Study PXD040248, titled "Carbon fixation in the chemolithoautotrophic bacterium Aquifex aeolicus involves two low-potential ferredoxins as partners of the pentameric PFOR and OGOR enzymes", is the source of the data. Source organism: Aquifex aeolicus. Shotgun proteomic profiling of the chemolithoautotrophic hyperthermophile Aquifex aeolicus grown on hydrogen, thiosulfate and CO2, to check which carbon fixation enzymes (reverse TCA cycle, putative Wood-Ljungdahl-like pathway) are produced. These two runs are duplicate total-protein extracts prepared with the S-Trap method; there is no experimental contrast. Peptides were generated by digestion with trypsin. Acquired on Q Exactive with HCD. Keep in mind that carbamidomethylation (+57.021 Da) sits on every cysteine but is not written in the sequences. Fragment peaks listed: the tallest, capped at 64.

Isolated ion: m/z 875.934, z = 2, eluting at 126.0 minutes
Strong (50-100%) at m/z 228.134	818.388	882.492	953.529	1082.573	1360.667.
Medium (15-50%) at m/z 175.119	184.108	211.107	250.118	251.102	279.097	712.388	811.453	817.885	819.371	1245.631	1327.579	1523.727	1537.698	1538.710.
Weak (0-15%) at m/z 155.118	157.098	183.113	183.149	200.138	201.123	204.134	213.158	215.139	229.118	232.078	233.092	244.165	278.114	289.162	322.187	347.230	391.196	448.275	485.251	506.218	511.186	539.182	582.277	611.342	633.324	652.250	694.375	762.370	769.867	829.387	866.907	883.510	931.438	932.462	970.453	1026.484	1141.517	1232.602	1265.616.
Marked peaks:
m/z 347.230: y3 +SLK
m/z 448.275: y4 +T
m/z 611.342: y5 +Y
m/z 712.388: y6 +T
m/z 811.453: y7 +V
m/z 882.492: y8 +A
m/z 953.529: y9 +A
m/z 1082.573: y10 +E
m/z 1245.631: y11 +Y
m/z 1360.667: y12 +N[+0.9840]
m/z 1523.727: y13 +Y
m/z 762.370: y13²⁺
m/z 228.134: b2 +IN
m/z 391.196: b3 +Y
m/z 506.218: b4 +N[+0.9840]
m/z 694.375: y6-H2O
m/z 211.107: b2-NH3
m/z 652.250: b5-NH3
m/z 200.138: a2
m/z 183.113: internal-VT-H2O
m/z 201.123: internal-VT
m/z 250.118: internal-NY-CO
m/z 251.102: internal-YN[+0.9840]-CO
m/z 278.114: internal-NY
m/z 279.097: internal-YN[+0.9840]
Hits:
1. INYN[+0.9840]YEAAVTYTSLK - 99%
Modifications: deamidation on N4; Calculated monoisotopic mass: 1749.8461 Da; Matched intensity: 58%; Bond coverage: 11 of 14; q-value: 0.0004; Taxon: Aquifex aeolicus; Precursor neutral mass: 1749.853 Da